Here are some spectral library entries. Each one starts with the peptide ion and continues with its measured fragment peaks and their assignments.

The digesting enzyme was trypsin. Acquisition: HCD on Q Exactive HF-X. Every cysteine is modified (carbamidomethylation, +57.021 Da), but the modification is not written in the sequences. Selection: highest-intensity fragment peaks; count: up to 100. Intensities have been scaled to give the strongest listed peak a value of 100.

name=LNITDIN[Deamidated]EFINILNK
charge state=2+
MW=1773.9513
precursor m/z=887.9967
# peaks
1. peak 120.083 18 (F immonium)
2. peak 129.104 7 (y1-H2O)
3. peak 136.077 5
4. peak 143.120 2
5. peak 147.115 6 (y1)
6. peak 157.135 3
7. peak 171.115 3
8. peak 175.122 5
9. peak 183.115 6
10. peak 185.131 4
11. peak 187.146 3 (int(IT-CO))
12. peak 191.087 3
13. peak 197.131 3 (int(IT-H2O))
14. peak 200.142 12 (a2)
15. peak 201.126 4
16. peak 211.110 9 (b2-NH3)
17. peak 215.141 7 (int(IT))
18. peak 219.083 3
19. peak 226.121 3
20. peak 227.179 2 (int(IL))
21. peak 228.137 100 (b2)
22. peak 235.147 3
23. peak 244.133 4 (y2-NH3)
24. peak 261.159 15 (y2)
25. peak 263.141 2
26. peak 272.175 8
27. peak 288.106 3
28. peak 296.200 5
29. peak 300.940 9
30. peak 306.117 5
31. peak 311.176 3 (int(NIT-H2O))
32. peak 312.159 5 (int(ITD-H2O))
33. peak 313.228 3 (a3)
34. peak 318.186 3
35. peak 329.186 4 (int(NIT))
36. peak 330.171 10 (int(ITD))
37. peak 341.223 20 (b3)
38. peak 352.170 4
39. peak 374.245 16 (y3)
40. peak 385.261 3
41. peak 386.219 8
42. peak 397.251 3
43. peak 398.243 3
44. peak 407.235 3
45. peak 415.259 3
46. peak 417.020 2
47. peak 424.262 4 (b4-H2O)
48. peak 425.245 6 (b4-NH3)
49. peak 442.273 7 (b4)
50. peak 443.257 4 (int(ITDI))
51. peak 444.213 6 (int(NITD))
52. peak 474.211 15
53. peak 487.332 6 (y4)
54. peak 492.266 5
55. peak 505.236 3 (int(IN[Deamidated]EF))
56. peak 522.263 3
57. peak 528.287 3
58. peak 529.300 2
59. peak 532.322 2
60. peak 533.290 6
61. peak 539.290 6 (b5-H2O)
62. peak 540.274 7 (b5-NH3)
63. peak 545.312 2
64. peak 557.300 15 (b5)
65. peak 584.349 2 (y5-NH3)
66. peak 601.376 18 (y5)
67. peak 602.258 3
68. peak 619.272 2
69. peak 625.364 3
70. peak 641.372 3
71. peak 642.386 3
72. peak 653.363 4 (b6-NH3)
73. peak 670.388 5 (b6)
74. peak 703.393 3
75. peak 714.459 4 (y6)
76. peak 715.336 4
77. peak 732.363 7
78. peak 759.469 2
79. peak 816.491 8
80. peak 817.475 4
81. peak 828.421 3
82. peak 845.452 4
83. peak 850.466 2
84. peak 861.535 10 (y7)
85. peak 929.567 4
86. peak 964.511 4
87. peak 990.575 7 (y8)
88. peak 1026.533 3
89. peak 1030.620 5
90. peak 1061.542 4
91. peak 1088.579 4 (y9-NH3)
92. peak 1092.576 3
93. peak 1101.646 3
94. peak 1105.603 44 (y9)
95. peak 1218.682 17 (y10)
96. peak 1239.647 10
97. peak 1333.713 15 (y11)
98. peak 1339.681 2
99. peak 1434.766 20 (y12)
100. peak 1547.833 4
Chance of being right: 99%

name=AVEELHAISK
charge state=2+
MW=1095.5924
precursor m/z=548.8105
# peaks
1. peak 101.073 4
2. peak 102.057 5 (E immonium)
3. peak 110.073 12 (H immonium)
4. peak 112.089 2
5. peak 120.083 3
6. peak 129.104 13 (y1-H2O)
7. peak 130.088 7 (y1-NH3)
8. peak 136.078 9
9. peak 143.120 100 (a2)
10. peak 147.115 12 (y1)
11. peak 158.095 2
12. peak 169.136 3
13. peak 171.080 3
14. peak 171.115 45 (b2)
15. peak 175.122 21
16. peak 178.055 2
17. peak 189.090 4
18. peak 197.131 3
19. peak 201.126 4 (int(IS))
20. peak 209.108 3 (int(HA))
21. peak 209.143 7
22. peak 210.028 2
23. peak 216.137 4 (y2-H2O)
24. peak 217.085 7
25. peak 229.121 4 (int(VE))
26. peak 234.148 19 (y2)
27. peak 237.139 8
28. peak 241.084 2 (int(EE-H2O))
29. peak 249.126 2
30. peak 255.148 6
31. peak 259.094 7 (int(EE))
32. peak 272.175 29
33. peak 289.167 3
34. peak 300.160 6 (b3)
35. peak 312.171 10
36. peak 322.192 6 (int(LHA))
37. peak 341.198 2
38. peak 347.234 5 (y3)
39. peak 358.167 2 (int(VEE))
40. peak 360.197 2
41. peak 376.693 14
42. peak 401.208 3 (a4)
43. peak 418.272 12 (y4)
44. peak 429.205 6 (b4)
45. peak 432.210 3
46. peak 433.268 2
47. peak 434.267 2
48. peak 435.273 4
49. peak 441.215 37
50. peak 445.747 3
51. peak 451.032 9
52. peak 451.236 3 (int(ELHA))
53. peak 454.752 22 (y8-H2O^2)
54. peak 463.757 14 (y8^2)
55. peak 463.943 2
56. peak 467.233 3
57. peak 490.214 2
58. peak 491.230 3
59. peak 498.727 2
60. peak 509.241 4 (int(EELH))
61. peak 513.293 11 (y9^2)
62. peak 527.241 14
63. peak 531.728 2
64. peak 539.796 3
65. peak 540.239 3
66. peak 540.738 5
67. peak 552.283 2
68. peak 555.332 19 (y5)
69. peak 562.270 4
70. peak 564.323 4
71. peak 580.279 12
72. peak 596.336 2
73. peak 597.329 4
74. peak 606.313 2
75. peak 639.353 3
76. peak 651.349 2
77. peak 668.418 15 (y6)
78. peak 675.353 3
79. peak 679.348 4 (b6)
80. peak 690.352 3
81. peak 691.353 4
82. peak 693.366 11
83. peak 735.352 3
84. peak 750.386 7 (b7)
85. peak 762.386 3
86. peak 768.394 2
87. peak 779.459 2 (y7-H2O)
88. peak 780.400 4
89. peak 797.463 17 (y7)
90. peak 818.396 2
91. peak 855.430 8
92. peak 863.475 4 (b8)
93. peak 864.388 5
94. peak 895.384 2
95. peak 908.494 9 (y8-H2O)
96. peak 923.384 6
97. peak 926.506 45 (y8)
98. peak 929.424 2
99. peak 941.402 3
100. peak 979.421 3
Chance of being right: 99%